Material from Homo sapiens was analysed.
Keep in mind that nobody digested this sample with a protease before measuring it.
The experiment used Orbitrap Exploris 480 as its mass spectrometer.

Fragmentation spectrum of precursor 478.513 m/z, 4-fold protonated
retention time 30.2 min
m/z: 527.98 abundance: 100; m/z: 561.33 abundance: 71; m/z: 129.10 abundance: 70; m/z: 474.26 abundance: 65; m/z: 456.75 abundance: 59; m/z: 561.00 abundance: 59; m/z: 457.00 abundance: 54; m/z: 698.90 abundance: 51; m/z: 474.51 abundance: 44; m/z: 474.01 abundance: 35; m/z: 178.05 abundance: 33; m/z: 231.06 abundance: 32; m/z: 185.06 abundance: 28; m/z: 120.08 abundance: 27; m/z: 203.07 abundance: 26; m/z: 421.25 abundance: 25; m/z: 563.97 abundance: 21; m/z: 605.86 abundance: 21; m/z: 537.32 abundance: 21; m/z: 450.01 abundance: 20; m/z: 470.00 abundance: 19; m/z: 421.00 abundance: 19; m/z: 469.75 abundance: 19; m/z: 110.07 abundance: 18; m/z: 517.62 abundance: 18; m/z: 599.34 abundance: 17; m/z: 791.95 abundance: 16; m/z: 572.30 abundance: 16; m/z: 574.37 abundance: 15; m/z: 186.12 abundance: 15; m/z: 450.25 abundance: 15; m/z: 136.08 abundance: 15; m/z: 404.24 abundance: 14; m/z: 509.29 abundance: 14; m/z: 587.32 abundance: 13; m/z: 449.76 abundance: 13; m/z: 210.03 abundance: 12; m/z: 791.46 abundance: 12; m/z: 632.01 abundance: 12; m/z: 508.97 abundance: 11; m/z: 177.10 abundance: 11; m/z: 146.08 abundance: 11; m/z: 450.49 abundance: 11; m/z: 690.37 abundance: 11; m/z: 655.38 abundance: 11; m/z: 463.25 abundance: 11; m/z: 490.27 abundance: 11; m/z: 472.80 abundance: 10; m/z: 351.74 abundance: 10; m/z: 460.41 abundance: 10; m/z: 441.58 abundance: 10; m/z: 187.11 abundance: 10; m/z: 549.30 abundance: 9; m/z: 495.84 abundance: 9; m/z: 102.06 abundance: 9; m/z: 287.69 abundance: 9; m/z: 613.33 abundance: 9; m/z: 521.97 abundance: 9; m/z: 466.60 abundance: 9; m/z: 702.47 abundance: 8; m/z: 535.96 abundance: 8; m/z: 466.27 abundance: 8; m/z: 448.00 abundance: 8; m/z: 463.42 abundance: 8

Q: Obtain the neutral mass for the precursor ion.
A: It is 1910.023 Da, since (m/z − 1.00728) × 4 gives that value.

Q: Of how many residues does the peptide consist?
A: Peptide length = 17 residues.

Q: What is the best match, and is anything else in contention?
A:
1) DDVGKSVHELEKSKRAL (0.99)

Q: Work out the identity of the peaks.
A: y14+++ (527.98); y15+++ isotope (561.33); parent-NH3++++ (474.26); y15+++ (561.00); y12++ (698.90); parent-NH3++++ isotope (474.51); parent-H2O++++ (474.01); b2+ (231.06); a2+ (203.07); y15++++ isotope (421.25); y10++ (605.86); y9++ (537.32); y16++++ isotope (450.01); y15++++ (421.00); H immonium (110.07); y16+++ (599.34); y14++ isotope (791.95); y5+ (574.37); internal GK (186.12); y10+++ (404.24); y16++++ (449.76); y14++ (791.46); y13+++ (508.97); y11++ (655.38); y8++ (472.80); y6++ (351.74); internal SV (187.11); E immonium (102.06); y5++ (287.69); y12+++ isotope (466.60); y6+ (702.47); y12+++ (466.27)